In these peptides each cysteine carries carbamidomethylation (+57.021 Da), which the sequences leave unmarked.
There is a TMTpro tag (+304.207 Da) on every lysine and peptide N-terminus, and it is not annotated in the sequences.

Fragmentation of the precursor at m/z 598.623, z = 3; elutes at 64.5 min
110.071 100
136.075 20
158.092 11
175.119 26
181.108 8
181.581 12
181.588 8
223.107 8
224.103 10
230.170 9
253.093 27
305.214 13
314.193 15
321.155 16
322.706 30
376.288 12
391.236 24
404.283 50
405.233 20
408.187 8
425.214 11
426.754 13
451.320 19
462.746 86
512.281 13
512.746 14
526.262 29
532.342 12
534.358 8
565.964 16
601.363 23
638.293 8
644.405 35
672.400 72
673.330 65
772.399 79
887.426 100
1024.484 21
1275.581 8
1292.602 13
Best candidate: VQS[+79.9663]AHDVFTSYR 99%
Chemical formula: C70[13C]7H118N19[15N]2O26P | Bond coverage: 9 of 11 | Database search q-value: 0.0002 | Protein match: Calpain (PF3D7_1362400, A0A5K1K8Q4) | Organism: Plasmodium falciparum
Peaks accounted for: [(175.119, "y1"), (425.214, "y3"), (526.262, "y4"), (673.330, "y5"), (772.399, "y6"), (887.426, "y7"), (1024.484, "y8"), (512.746, "y8^2+"), (404.283, "b1"), (532.342, "b2"), (158.092, "y1-NH3"), (321.155, "y2-NH3"), (408.187, "y3-NH3"), (1292.602, "y11-H3PO4"), (601.363, "b3-H3PO4"), (672.400, "b4-H3PO4"), (405.233, "b5-H3PO4^2+"), (462.746, "b6-H3PO4^2+"), (512.281, "b7-H3PO4^2+"), (376.288, "a1"), (565.964, "precursor-H3PO4^3+"), (253.093, "internal-HD"), (110.071, "imm H"), (136.075, "imm Y"), (305.214, "whole tag")]

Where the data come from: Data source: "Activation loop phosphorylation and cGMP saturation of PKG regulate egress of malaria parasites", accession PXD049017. Sample organism: Plasmodium falciparum 3D7. Sample details: strain: 3D7; material: schizonts; treatment: compound 2 for 2 h then washout for 15 min; extract: phosphopeptides (SMOAC TiO2 and Fe-NTA), high pH reversed-phase fraction; tmt mix: PKG-GFP control, pkg T695A and pkg T695E lines (rapamycin treated), 3 biological x 2 technical replicates; fraction: 4. Cleaved with trypsin. Mass spectrometer: Orbitrap Eclipse. Fragmentation method: HCD.